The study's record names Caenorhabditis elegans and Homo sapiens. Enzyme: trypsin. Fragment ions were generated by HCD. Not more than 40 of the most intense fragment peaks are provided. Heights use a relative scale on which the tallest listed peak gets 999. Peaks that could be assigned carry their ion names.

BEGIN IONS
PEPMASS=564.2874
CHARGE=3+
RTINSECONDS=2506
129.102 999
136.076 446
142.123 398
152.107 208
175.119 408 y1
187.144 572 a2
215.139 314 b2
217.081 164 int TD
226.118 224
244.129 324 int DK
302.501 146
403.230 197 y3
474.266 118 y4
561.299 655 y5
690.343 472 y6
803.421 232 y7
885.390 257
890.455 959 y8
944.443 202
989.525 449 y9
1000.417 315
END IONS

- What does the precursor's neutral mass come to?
  1689.840 Da, obtained as 3 × (m/z − 1.00728).

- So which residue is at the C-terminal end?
  Arginine, R.

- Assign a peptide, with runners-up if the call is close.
  #1 LTDEDKVSIESAVER, confident, 99%

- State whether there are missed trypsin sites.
  1 in total, after K6.

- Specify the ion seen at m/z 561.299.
  m/z 561.299, ion y5, the last 5 residues (SAVER), charge 1+.

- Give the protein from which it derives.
  Endoplasmic reticulum chaperone BiP homolog (hsp-4, P20163, Caenorhabditis elegans), residues 588 to 602.